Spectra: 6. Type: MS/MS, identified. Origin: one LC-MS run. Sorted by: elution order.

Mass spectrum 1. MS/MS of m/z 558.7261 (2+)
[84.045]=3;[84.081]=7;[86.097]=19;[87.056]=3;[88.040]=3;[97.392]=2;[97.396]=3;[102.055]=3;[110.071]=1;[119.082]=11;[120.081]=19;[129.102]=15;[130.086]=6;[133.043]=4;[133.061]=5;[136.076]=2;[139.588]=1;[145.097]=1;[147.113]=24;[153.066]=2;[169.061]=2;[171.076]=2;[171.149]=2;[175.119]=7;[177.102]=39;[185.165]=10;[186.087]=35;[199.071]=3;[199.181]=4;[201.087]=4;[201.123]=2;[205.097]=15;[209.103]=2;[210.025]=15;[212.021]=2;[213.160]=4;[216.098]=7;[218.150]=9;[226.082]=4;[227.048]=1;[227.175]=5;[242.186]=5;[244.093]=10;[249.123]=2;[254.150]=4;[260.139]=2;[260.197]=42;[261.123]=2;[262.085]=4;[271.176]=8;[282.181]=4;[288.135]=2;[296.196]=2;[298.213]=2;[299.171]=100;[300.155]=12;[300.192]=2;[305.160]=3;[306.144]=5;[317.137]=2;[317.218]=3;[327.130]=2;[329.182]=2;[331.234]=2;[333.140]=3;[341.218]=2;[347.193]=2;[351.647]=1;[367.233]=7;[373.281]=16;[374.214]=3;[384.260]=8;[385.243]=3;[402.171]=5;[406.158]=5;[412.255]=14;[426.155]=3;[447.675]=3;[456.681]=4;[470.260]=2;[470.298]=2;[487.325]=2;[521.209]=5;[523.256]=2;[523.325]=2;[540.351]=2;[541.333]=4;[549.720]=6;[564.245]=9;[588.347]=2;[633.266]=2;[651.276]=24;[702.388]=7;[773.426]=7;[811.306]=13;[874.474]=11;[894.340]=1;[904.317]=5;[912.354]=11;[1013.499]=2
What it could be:
1. GFTC[Carbamidomethyl]SGC[Carbamidomethyl]EAK (0.99)
Modified residues: carbamidomethylation on C4 and carbamidomethylation on C7
Elemental formula: C44H69N13O17S2
Mass error: +0.1 ppm
Matched peaks: 147.113 -> y1; 218.150 -> y2; 347.193 -> y3; 564.245 -> y5; 651.276 -> y6; 811.306 -> y7; 406.158 -> y7^2+; 912.354 -> y8; 456.681 -> y8^2+; 205.097 -> b2; 306.144 -> b3; 129.102 -> y1-H2O; 130.086 -> y1-NH3; 201.123 -> y2-NH3; 329.182 -> y3-H2O; 633.266 -> y6-H2O; 317.137 -> y6-H2O^2+; 894.340 -> y8-H2O; 447.675 -> y8-H2O^2+; 521.209 -> y9-H2O^2+; 288.135 -> b3-H2O; 177.102 -> a2; 549.720 -> parent-H2O^2+; 84.045 -> immonium E-H2O; 84.081 -> immonium K-NH3; 102.055 -> immonium E; 120.081 -> immonium F; 133.043 -> immonium C(cam)

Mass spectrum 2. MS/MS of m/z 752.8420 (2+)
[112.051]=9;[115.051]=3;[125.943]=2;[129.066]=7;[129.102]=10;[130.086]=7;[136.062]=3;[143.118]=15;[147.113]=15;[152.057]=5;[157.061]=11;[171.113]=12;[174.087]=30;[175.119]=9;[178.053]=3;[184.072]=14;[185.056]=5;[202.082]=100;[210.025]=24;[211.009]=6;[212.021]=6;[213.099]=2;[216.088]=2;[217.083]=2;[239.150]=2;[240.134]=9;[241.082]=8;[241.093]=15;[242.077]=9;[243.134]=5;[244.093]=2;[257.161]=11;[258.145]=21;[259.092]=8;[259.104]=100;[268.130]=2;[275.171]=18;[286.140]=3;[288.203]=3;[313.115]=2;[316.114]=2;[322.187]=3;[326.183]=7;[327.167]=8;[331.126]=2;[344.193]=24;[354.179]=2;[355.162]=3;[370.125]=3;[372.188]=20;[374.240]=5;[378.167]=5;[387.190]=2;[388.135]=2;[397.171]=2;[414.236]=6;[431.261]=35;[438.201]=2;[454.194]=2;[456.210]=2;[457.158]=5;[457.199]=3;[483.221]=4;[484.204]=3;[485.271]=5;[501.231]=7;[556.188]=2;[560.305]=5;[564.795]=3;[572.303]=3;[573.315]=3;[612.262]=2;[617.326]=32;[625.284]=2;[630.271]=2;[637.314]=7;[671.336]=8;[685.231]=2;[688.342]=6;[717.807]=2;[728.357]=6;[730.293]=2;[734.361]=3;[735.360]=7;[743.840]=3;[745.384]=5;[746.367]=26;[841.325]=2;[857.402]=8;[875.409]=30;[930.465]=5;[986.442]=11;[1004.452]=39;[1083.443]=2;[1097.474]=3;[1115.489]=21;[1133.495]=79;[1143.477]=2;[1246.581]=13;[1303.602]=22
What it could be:
1. NSGIEEEEGEGVQK (0.99)
Modified residues: none
Elemental formula: C60H97N17O28
Mass error: +0.4 ppm
Matched peaks: 147.113 -> y1; 275.171 -> y2; 374.240 -> y3; 431.261 -> y4; 560.305 -> y5; 617.326 -> y6; 746.367 -> y7; 875.409 -> y8; 1004.452 -> y9; 1133.495 -> y10; 1246.581 -> y11; 1303.602 -> y12; 202.082 -> b2; 259.104 -> b3; 372.188 -> b4; 501.231 -> b5; 630.271 -> b6; 129.102 -> y1-H2O; 130.086 -> y1-NH3; 257.161 -> y2-H2O; 258.145 -> y2-NH3; 414.236 -> y4-NH3; 728.357 -> y7-H2O; 857.402 -> y8-H2O; 986.442 -> y9-H2O; 1115.489 -> y10-H2O; 184.072 -> b2-H2O; 185.056 -> b2-NH3; 241.093 -> b3-H2O; 242.077 -> b3-NH3; 354.179 -> b4-H2O; 355.162 -> b4-NH3; 483.221 -> b5-H2O; 484.204 -> b5-NH3; 612.262 -> b6-H2O; 174.087 -> a2; 344.193 -> a4; 743.840 -> parent-H2O^2+; 143.118 -> internal GI-CO; 171.113 -> internal GI; 241.082 -> internal EE-H2O; 243.134 -> internal IE; 244.093 -> internal GEG; 259.092 -> internal EE; 268.130 -> internal EGV-H2O; 286.140 -> internal EGV; 316.114 -> internal EEG; 370.125 -> internal EEE-H2O; 387.190 -> internal SGIE; 388.135 -> internal EEE

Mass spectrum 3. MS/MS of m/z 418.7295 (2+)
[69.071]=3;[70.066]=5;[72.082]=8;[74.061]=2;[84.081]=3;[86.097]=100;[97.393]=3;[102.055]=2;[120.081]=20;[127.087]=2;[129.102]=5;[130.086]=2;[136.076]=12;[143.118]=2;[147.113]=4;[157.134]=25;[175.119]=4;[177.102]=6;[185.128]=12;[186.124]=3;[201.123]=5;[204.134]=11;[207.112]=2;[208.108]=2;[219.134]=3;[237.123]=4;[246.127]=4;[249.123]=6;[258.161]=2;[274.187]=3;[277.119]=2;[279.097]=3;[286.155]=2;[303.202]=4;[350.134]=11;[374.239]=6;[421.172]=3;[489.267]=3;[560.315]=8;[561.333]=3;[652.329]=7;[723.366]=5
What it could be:
1. IAYDAVGK (0.99)
Modified residues: none
Elemental formula: C38H61N9O12
Mass error: +0.6 ppm
Matched peaks: 147.113 -> y1; 204.134 -> y2; 303.202 -> y3; 374.239 -> y4; 489.267 -> y5; 652.329 -> y6; 723.366 -> y7; 185.128 -> b2; 129.102 -> y1-H2O; 130.086 -> y1-NH3; 186.124 -> y2-H2O; 157.134 -> a2; 279.097 -> internal YD; 350.134 -> internal AYD; 421.172 -> internal AYDA; 72.082 -> immonium V; 84.081 -> immonium K-NH3; 86.097 -> immonium L/I; 136.076 -> immonium Y

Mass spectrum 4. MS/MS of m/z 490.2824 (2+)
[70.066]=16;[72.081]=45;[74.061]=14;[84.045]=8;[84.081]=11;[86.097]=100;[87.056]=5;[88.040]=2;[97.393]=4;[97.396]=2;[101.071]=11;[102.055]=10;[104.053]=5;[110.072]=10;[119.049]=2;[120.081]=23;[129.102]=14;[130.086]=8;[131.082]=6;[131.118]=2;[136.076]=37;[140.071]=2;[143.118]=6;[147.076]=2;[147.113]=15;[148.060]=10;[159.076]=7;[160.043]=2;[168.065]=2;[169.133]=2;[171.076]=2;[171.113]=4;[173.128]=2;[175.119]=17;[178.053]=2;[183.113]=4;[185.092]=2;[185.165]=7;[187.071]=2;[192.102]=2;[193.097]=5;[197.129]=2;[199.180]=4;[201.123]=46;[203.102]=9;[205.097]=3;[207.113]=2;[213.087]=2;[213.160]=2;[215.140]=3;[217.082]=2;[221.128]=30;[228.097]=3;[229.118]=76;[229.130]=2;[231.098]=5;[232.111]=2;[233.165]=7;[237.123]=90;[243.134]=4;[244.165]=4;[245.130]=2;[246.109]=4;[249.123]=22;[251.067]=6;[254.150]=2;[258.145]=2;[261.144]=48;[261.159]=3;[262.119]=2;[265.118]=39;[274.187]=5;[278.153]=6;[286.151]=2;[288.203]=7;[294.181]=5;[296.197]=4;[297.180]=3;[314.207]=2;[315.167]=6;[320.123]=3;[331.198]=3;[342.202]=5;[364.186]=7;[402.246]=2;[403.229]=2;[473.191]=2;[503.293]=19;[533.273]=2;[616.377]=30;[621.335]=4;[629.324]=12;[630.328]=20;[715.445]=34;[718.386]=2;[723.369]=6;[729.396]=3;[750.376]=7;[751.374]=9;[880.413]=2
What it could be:
1. TYVLTVQR (0.98)
Modified residues: none
Elemental formula: C44H74N12O13
Mass error: +0.4 ppm
Matched peaks: 175.119 -> y1; 402.246 -> y3; 503.293 -> y4; 616.377 -> y5; 715.445 -> y6; 265.118 -> b2; 364.186 -> b3; 286.151 -> y2-NH3; 74.061 -> a1; 237.123 -> a2; 173.128 -> internal TV-CO; 183.113 -> internal TV-H2O; 185.165 -> internal VL-CO; 197.129 -> internal LT-H2O; 201.123 -> internal TV; 213.160 -> internal VL; 215.140 -> internal LT; 296.197 -> internal VLT-H2O; 314.207 -> internal VLT; 72.081 -> immonium V; 84.045 -> immonium Q-NH3; 86.097 -> immonium L/I; 101.071 -> immonium Q; 136.076 -> immonium Y

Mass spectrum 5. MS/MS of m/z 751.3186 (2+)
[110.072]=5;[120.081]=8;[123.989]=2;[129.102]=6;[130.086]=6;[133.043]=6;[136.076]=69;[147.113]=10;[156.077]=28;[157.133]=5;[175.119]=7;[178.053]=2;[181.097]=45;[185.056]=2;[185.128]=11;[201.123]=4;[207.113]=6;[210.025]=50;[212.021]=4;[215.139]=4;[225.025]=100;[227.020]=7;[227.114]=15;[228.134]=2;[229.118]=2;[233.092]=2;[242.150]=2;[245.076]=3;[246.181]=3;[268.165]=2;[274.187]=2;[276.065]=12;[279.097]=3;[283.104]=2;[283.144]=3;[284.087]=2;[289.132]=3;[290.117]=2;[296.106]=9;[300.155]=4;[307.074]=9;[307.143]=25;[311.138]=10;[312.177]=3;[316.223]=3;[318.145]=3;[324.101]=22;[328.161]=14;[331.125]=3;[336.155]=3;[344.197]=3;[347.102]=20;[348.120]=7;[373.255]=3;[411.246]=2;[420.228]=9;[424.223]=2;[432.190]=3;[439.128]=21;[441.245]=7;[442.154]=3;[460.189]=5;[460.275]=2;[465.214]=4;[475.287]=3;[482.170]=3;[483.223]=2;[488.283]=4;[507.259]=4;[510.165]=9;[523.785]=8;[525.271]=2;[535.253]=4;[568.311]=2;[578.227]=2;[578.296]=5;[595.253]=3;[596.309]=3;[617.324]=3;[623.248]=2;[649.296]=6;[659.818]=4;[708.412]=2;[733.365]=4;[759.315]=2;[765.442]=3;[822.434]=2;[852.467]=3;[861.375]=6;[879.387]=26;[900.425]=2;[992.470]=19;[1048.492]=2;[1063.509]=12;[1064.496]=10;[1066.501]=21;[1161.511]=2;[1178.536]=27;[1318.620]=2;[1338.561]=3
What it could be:
1. YC[Carbamidomethyl]DALETNDIC[Carbamidomethyl]K (0.99)
Modified residues: carbamidomethylation on C2 and carbamidomethylation on C11
Elemental formula: C61H96N16O24S2
Mass error: +0.1 ppm
Matched peaks: 147.113 -> y1; 307.143 -> y2; 420.228 -> y3; 535.253 -> y4; 649.296 -> y5; 879.387 -> y7; 992.470 -> y8; 1063.509 -> y9; 1178.536 -> y10; 1338.561 -> y11; 324.101 -> b2; 439.128 -> b3; 510.165 -> b4; 623.248 -> b5; 129.102 -> y1-H2O; 130.086 -> y1-NH3; 289.132 -> y2-H2O; 290.117 -> y2-NH3; 861.375 -> y7-H2O; 1161.511 -> y10-NH3; 296.106 -> a2; 482.170 -> a4; 595.253 -> a5; 300.155 -> internal DAL; 331.125 -> internal TND; 347.102 -> internal C[Carbamidomethyl]DA; 460.189 -> internal C[Carbamidomethyl]DAL; 133.043 -> immonium C(cam); 136.076 -> immonium Y

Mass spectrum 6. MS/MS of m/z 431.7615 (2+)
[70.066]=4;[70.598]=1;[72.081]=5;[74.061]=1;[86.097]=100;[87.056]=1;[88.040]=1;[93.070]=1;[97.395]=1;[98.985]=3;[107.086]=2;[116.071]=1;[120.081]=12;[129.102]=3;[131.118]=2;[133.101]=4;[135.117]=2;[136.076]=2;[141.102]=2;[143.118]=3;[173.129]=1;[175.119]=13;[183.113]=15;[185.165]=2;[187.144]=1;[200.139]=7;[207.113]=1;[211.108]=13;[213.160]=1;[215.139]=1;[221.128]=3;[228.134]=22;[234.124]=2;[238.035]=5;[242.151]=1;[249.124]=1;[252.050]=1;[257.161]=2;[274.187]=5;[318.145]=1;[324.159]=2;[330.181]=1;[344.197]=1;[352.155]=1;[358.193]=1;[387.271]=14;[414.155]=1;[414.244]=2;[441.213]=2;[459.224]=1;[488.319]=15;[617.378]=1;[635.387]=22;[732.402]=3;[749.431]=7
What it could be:
1. LNFTIVR (0.99)
Modified residues: none
Elemental formula: C40H67N11O10
Mass error: +1.4 ppm
Matched peaks: 175.119 -> y1; 274.187 -> y2; 387.271 -> y3; 488.319 -> y4; 635.387 -> y5; 749.431 -> y6; 228.134 -> b2; 257.161 -> y2-NH3; 617.378 -> y5-H2O; 732.402 -> y6-NH3; 211.108 -> b2-NH3; 459.224 -> b4-NH3; 200.139 -> a2; 185.165 -> internal IV-CO; 187.144 -> internal TI-CO; 213.160 -> internal IV; 215.139 -> internal TI; 221.128 -> internal FT-CO; 249.124 -> internal FT; 72.081 -> immonium V; 74.061 -> immonium T; 86.097 -> immonium L/I; 87.056 -> immonium N; 120.081 -> immonium F

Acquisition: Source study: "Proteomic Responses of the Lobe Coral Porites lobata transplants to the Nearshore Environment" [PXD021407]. This one is from Porites lobata. The sample: material: coral fragment; extract: host S9 post-mitochondrial protein fraction, tryptic digest. Digested with trypsin. The measurements used Q Exactive as the mass spectrometer and HCD for fragmentation.